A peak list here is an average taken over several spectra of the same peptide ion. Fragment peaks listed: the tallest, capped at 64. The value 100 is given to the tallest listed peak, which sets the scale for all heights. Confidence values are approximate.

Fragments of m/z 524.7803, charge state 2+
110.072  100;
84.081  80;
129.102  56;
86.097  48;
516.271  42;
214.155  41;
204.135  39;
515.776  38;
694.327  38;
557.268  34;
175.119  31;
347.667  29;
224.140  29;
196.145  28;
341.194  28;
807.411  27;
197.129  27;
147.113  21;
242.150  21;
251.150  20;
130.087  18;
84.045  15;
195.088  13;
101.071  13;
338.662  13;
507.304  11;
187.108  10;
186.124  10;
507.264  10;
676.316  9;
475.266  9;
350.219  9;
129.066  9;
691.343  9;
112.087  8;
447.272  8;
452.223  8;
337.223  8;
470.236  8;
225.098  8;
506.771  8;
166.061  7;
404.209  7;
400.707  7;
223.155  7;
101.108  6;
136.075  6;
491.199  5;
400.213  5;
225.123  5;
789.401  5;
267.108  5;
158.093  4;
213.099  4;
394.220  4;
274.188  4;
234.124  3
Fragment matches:
| m/z | ion |
|---|---|
| 84.045 | immonium E-H2O |
| 84.081 | immonium K-NH3 |
| 86.097 | immonium L/I |
| 101.071 | a1 |
| 101.108 | immonium K |
| 110.072 | immonium H |
| 129.102 | y1-H2O |
| 130.087 | y1-NH3 |
| 147.113 | y1 |
| 186.124 | y2-H2O |
| 187.108 | y2-NH3 |
| 195.088 | internal HG |
| 204.135 | y2 |
| 214.155 | a2 |
| 223.155 | internal IH-CO |
| 224.140 | b2-H2O |
| 225.098 | internal HS |
| 225.123 | b2-NH3 |
| 242.150 | b2 |
| 251.150 | internal IH |
| 267.108 | internal EH |
| 337.223 | b3-H2O |
| 338.662 | y6-H2O²⁺ |
| 341.194 | y3 |
| 347.667 | y6²⁺ |
| 404.209 | y7²⁺ |
| 452.223 | y4-H2O |
| 470.236 | y4 |
| 475.266 | b4-NH3 |
| 491.199 | internal HSEH |
| 515.776 | prec-H2O²⁺ |
| 516.271 | prec-NH3²⁺ |
| 557.268 | y5 |
| 676.316 | y6-H2O |
| 691.343 | b6-NH3 |
| 694.327 | y6 |
| 789.401 | y7-H2O |
| 807.411 | y7 |
Interpretation: QLIHSEHGK
Conf.: very strong, 99%
Chemical formula: C45H73N15O14; Theoretical neutral mass: 1047.5461 Da; Bonds covered: 7 of 8; Taxon: Escherichia coli

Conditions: Sample source (organism): Escherichia coli. Frag. method: HCD.